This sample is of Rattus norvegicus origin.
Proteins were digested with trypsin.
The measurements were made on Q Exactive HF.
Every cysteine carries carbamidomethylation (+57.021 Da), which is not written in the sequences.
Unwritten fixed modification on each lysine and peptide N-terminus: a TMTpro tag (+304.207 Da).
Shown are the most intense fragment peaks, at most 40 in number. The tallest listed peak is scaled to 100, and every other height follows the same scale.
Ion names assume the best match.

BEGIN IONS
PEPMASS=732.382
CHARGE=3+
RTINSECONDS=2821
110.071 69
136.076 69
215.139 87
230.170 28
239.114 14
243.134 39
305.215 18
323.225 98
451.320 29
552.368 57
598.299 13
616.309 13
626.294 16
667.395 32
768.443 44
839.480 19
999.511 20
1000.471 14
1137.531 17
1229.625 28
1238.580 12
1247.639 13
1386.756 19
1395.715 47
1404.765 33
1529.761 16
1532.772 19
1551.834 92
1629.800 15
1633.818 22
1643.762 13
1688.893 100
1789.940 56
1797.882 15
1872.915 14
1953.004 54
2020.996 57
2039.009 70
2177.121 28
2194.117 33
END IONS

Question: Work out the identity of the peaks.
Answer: 451.320 -> y1 +K, 552.368 -> y2 +T, 667.395 -> y3 +D, 768.443 -> y4 +T, 839.480 -> y5 +A, 999.511 -> y6 +C, 1643.762 -> b11, 1229.625 -> y8-H2O, 110.071 -> immonium H, 136.076 -> immonium Y, 305.215 -> whole tag

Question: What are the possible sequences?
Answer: EIYTHFTCATDTK 99%

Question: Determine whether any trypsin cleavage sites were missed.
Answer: No missed cleavages.

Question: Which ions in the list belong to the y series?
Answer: y1, y2, y3, y4, y5 and y6.